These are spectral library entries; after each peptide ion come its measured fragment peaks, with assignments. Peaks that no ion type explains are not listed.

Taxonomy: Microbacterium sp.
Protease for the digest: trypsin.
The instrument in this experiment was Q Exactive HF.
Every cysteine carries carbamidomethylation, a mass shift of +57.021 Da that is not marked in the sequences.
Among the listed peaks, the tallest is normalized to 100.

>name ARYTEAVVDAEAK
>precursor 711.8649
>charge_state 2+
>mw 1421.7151
peak_mz | INTENSITY | Ion
102.055 | 9.4 | immonium E
129.102 | 51.2 | y1-H2O
130.087 | 35.3 | y1-NH3
147.113 | 58.2 | y1
211.119 | 9.7 | b2-NH3
215.103 | 10.9 | VD internal
218.150 | 100.0 | y2
418.230 | 35.2 | y4
533.260 | 8.2 | y5
692.336 | 12.5 | b6
791.399 | 28.0 | b7
890.477 | 9.7 | b8
931.478 | 11.1 | y9
1005.506 | 76.0 | b9
1076.548 | 13.1 | b10
1177.564 | 10.3 | y11-H2O
1205.588 | 59.0 | b11
1276.613 | 10.8 | b12
Posterior probability: 99%

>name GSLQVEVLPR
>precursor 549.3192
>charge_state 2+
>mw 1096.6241
peak_mz | INTENSITY | Ion
84.045 | 5.9 | immonium E-H2O
86.097 | 100.0 | immonium L/I
101.071 | 14.0 | immonium Q
102.055 | 1.7 | immonium E
112.087 | 1.7 | immonium R-NH3
117.066 | 3.1 | a2
145.061 | 3.9 | b2
173.129 | 6.0 | SL-CO internal
175.119 | 10.9 | y1
183.113 | 6.3 | SL-H2O internal
200.140 | 5.5 | QV-CO internal
201.123 | 4.6 | SL internal
211.108 | 3.3 | VE-H2O internal
228.135 | 3.4 | QV internal
229.119 | 4.4 | VE internal
230.150 | 1.7 | a3
240.134 | 28.8 | b3-H2O
242.150 | 27.2 | LQ internal
255.145 | 15.8 | y2-NH3
258.144 | 8.1 | b3
272.171 | 31.0 | y2
368.192 | 3.6 | b4-H2O
385.255 | 19.0 | y3
386.202 | 4.3 | b4
484.323 | 26.2 | y4
595.357 | 4.2 | y5-H2O
613.366 | 56.4 | y5
712.435 | 64.7 | y6
822.485 | 5.3 | y7-H2O
823.464 | 13.7 | y7-NH3
840.493 | 25.2 | y7
Posterior probability: 99%